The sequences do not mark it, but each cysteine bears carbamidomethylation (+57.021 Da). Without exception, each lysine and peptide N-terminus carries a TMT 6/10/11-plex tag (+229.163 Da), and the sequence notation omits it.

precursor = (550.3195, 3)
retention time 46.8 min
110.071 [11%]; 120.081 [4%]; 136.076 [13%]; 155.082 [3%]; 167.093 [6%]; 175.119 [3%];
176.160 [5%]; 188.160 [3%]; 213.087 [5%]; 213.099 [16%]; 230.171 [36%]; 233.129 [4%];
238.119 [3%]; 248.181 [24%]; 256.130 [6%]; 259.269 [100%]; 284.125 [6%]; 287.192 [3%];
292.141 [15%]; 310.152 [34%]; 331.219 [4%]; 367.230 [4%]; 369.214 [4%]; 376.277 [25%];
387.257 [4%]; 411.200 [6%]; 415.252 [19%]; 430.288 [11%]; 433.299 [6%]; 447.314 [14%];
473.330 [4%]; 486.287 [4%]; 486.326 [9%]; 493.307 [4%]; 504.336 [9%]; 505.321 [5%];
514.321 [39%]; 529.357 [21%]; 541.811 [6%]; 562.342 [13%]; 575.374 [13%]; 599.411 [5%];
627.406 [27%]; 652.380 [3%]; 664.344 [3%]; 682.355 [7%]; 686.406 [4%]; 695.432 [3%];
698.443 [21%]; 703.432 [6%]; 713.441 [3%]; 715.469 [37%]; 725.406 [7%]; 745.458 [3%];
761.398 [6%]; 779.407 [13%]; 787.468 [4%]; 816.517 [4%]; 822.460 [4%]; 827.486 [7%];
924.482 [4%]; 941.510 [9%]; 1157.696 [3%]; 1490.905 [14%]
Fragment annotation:
- 376.28: y1
- 447.31: y2
- 562.34: y3
- 725.41: y4
- 822.46: y5
- 331.22: b1
- 430.29: b2
- 529.36: b3
- 713.44: b5
- 827.49: b6
- 695.43: b5-H2O
- 136.08: imm. Y
- 230.17: intact tag
Best candidate: TVVPSNPYDAK, probability 90%
Chemical formula: C69[13C]8H123N15[15N]2O22
Calculated mass: 1647.9238 Da
Matched intensity: 22%
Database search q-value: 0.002
Species: Bacillus subtilis
Order not shown by the fragments: P4-S5

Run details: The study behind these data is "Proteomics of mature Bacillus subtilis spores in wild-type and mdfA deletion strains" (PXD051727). The sample was taken from Bacillus subtilis PY79. Sample conditions: strain: PY79; material: mature spores; extract: high pH reversed-phase peptide fraction; fraction: 4. Proteins were cut into peptides with trypsin. Acquisition was done on Orbitrap Fusion.